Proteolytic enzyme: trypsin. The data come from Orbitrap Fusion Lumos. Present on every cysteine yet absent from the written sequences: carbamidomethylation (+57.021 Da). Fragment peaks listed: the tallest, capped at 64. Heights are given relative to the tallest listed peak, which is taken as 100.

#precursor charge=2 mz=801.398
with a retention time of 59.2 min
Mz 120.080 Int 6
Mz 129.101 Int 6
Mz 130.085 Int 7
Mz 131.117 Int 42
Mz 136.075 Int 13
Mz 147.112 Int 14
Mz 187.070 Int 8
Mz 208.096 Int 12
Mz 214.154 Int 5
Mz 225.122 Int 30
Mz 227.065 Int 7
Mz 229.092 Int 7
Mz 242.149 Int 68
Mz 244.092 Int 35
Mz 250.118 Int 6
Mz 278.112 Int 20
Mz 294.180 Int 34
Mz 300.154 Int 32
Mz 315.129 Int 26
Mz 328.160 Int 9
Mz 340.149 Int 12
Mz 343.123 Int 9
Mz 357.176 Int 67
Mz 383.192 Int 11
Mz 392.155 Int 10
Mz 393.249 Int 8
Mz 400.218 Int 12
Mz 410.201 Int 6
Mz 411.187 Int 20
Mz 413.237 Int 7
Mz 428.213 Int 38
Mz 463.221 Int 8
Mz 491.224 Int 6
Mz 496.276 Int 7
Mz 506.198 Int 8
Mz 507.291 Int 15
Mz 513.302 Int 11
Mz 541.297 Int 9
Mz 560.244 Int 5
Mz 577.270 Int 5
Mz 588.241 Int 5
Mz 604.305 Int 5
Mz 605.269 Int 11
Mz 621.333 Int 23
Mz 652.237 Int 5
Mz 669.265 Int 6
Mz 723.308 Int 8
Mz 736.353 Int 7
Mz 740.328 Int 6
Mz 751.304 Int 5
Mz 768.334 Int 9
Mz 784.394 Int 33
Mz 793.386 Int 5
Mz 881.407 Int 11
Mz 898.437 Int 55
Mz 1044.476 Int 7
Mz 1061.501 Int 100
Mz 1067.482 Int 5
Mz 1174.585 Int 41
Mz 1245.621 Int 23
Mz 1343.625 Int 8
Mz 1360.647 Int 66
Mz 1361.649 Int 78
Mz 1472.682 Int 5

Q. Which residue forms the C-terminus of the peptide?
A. Lysine, written K.

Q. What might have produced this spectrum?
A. LQDALYNYNNVFK
How sure: high

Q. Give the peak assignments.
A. imm. F at 120.080; y1-H2O at 129.101; y1-NH3 at 130.085; imm. Y at 136.075; y1 at 147.112; int DA at 187.070; a2 at 214.154; b2-NH3 at 225.122; int NN at 229.092; b2 at 242.149; int QD at 244.092; int YN-CO at 250.118; int YN at 278.112; y2 at 294.180; int DAL at 300.154; int QDA at 315.129; int NNV at 328.160; b3-NH3 at 340.149; b3 at 357.176; int NYN at 392.155; y3 at 393.249; a4 at 400.218; b4-H2O at 410.201; b4-NH3 at 411.187; b4 at 428.213; int DALY at 463.221; int YNNV at 491.224; int NYNN at 506.198; y4 at 507.291; a5 at 513.302; b5 at 541.297; y5-NH3 at 604.305; y5 at 621.333; y6 at 784.394; y7-NH3 at 881.407; y7 at 898.437; y8-NH3 at 1044.476; y8 at 1061.501; y9 at 1174.585; y10 at 1245.621; y11-NH3 at 1343.625; y11 at 1360.647; y11 isotope at 1361.649

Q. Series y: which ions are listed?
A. y1, y2, y3, y4, y5, y6, y7, y8, y9, y10 and y11.

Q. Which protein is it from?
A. Abortive phage infection protein C-terminal domain-containing protein (MMP0481, Q6LZZ2), residues 432 to 444.